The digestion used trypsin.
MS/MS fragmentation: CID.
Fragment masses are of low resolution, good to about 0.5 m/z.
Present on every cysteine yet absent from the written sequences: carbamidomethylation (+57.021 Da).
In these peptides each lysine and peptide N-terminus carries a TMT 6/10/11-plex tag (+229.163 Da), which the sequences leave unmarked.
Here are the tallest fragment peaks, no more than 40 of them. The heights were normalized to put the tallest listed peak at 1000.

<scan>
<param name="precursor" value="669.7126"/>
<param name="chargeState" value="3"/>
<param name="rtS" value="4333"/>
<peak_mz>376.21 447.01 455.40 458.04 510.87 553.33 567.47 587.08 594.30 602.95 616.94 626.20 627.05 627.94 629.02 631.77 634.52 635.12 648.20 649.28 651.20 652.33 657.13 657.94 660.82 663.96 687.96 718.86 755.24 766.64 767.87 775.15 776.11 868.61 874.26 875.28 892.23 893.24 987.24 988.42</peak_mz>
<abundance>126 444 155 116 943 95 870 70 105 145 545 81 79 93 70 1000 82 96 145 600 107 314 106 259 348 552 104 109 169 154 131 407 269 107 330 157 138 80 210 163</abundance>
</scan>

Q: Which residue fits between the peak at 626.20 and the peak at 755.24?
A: A gap of 129.04 fits glutamate (E), residue mass 129.04.

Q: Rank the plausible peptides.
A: ILLGEHQLVSTEWPR
Assignment confidence: 99%

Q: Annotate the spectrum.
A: [(510.87, "b7²⁺"), (567.47, "b8²⁺"), (616.94, "b9²⁺"), (775.15, "y6"), (660.82, "b10²⁺"), (874.26, "y7"), (987.24, "y8"), (755.24, "b5"), (988.42, "y8 13C"), (875.28, "y7 13C"), (892.23, "b6"), (458.04, "y3"), (868.61, "b13²⁺"), (651.20, "b10-H2O²⁺"), (626.20, "b4"), (893.24, "b6 13C"), (587.08, "y4")]

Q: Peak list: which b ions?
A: b4, b5, b6, b7, b8, b9, b10 and b13.

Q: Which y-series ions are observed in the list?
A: y3, y4, y6, y7 and y8.

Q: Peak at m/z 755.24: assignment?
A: At m/z 755.24 the ion is b5, which denotes the first 5 residues (ILLGE), charge 1+.